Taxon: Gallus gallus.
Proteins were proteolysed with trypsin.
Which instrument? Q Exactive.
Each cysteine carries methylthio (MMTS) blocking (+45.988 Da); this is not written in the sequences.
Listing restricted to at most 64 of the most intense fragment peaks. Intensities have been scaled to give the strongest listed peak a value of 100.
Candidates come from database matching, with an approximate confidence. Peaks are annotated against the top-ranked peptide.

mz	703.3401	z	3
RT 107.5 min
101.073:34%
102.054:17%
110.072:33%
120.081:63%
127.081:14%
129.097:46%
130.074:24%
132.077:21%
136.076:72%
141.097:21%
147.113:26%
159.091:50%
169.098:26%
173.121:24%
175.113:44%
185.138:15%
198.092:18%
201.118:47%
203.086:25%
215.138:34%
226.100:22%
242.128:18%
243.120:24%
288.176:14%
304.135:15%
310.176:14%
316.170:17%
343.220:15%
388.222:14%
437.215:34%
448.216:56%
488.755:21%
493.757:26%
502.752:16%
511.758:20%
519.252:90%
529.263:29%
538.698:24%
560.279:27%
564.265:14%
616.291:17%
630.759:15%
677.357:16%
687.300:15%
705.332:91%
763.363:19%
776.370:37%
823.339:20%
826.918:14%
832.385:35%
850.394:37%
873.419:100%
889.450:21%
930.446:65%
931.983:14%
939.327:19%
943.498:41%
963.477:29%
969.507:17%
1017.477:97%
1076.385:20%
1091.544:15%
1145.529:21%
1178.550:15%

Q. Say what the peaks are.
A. 873.419 y8, 1017.477 y10, 705.332 y6, 519.252 y5, 930.446 y9, 120.081 immonium F, 448.216 y4, 159.091 immonium W, 850.394 b8, 776.370 y7, 832.385 b8-H2O, 437.215 y8++, 529.263 b5, 963.477 b9, 169.098 internal PA, 1145.529 y11, 763.363 b7, 102.054 immonium E, 616.291 b6, 1091.544 b10, 564.265 y11-H2O++

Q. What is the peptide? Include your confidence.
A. KDDGISFSLQSGPAWAGSER, 0.99

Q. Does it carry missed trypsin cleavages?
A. 1: after K1.

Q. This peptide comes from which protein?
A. Eukaryotic translation initiation factor 2 subunit 2 (EIF2B, Q9DEQ6), residues 154 to 173; the same sequence is also encoded elsewhere (other genes: 1).

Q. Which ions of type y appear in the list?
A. y4, y5, y6, y7, y8, y9, y10 and y11.